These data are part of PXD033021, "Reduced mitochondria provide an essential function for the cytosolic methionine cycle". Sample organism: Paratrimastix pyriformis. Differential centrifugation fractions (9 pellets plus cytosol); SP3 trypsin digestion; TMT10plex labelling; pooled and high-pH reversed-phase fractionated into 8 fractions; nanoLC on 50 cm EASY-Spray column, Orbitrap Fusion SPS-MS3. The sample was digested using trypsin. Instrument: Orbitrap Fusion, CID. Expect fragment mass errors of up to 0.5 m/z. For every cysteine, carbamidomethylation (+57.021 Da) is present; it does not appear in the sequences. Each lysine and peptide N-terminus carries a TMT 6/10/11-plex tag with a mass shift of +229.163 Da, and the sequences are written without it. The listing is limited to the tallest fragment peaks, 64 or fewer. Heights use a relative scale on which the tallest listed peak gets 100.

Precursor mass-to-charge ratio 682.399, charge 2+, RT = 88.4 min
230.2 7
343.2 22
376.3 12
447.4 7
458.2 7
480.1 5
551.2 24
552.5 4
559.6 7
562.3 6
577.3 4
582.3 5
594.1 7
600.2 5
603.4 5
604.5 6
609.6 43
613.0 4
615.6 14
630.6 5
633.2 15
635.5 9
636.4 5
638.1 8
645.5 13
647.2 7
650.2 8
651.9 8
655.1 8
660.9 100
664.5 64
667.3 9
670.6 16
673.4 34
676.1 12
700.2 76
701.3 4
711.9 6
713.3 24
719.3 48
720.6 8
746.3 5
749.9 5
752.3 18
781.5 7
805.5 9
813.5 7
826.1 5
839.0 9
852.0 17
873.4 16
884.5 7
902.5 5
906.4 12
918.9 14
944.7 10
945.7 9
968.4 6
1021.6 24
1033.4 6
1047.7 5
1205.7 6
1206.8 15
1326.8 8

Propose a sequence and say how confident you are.
* HILAELDPAR (85%)

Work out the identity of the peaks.
700.2 = y6, 664.5 = b4, 673.4 = precursor-H2O++, 1021.6 = b7, 343.2 = y3, 906.4 = b6, 458.2 = y4, 884.5 = y8, 480.1 = b2, 701.3 = y6 M+1

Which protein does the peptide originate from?
Tryptophanyl-tRNA synthetase (PAPYR_6245, A0ABQ8UFU8), residues 100 to 109.

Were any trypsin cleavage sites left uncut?
Count: 0.

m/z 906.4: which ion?
The peak at m/z 906.4 comes from b6, that is, the first 6 residues (HILAEL), charge 1+.

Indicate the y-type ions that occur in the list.
y3, y4, y6 and y8.